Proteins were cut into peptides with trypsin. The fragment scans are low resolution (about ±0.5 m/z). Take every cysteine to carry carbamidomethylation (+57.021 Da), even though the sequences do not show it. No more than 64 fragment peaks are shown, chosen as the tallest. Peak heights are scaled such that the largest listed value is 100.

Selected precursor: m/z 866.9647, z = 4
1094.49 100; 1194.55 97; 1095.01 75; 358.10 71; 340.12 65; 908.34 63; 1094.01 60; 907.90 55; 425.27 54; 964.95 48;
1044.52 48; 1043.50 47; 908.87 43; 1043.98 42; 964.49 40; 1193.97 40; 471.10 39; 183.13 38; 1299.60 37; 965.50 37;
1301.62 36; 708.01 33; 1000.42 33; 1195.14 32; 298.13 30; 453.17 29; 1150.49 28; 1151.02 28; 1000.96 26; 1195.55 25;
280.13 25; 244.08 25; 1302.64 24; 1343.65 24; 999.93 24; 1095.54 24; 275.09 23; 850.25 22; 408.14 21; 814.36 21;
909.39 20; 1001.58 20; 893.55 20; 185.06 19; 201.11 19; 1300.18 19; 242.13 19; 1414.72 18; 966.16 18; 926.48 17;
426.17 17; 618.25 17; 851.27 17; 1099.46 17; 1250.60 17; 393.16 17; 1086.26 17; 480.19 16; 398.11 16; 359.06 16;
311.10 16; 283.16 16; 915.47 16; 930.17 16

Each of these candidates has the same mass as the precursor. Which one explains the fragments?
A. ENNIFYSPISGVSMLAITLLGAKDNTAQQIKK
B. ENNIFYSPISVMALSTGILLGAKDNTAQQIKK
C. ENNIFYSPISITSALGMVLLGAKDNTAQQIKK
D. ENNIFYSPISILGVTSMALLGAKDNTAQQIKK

C = ENNIFYSPISITSALGMVLLGAKDNTAQQIKK. Number of matched b and y ions: 15 for A, 16 for B, 21 for C and 17 for D.

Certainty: 99%
Explained peaks: 244.08 = b(2); 275.09 = y(2); 358.10 = b(3); 359.06 = b(3) iso1; 453.17 = b(4)-H2O; 471.10 = b(4); 618.25 = b(5); 708.01 = y(13)++; 850.25 = b(7)-H2O; 908.34 = y(17)++; 964.95 = y(18)++; 1000.42 = y(19)++; 1043.50 = y(20)++; 1094.49 = y(21)++; 1150.49 = y(22)++; 1194.55 = y(23)++; 1250.60 = y(24)++ or a(11); 1299.60 = y(25)++; 1301.62 = y(12); 1302.64 = y(12) iso1; 1414.72 = y(13)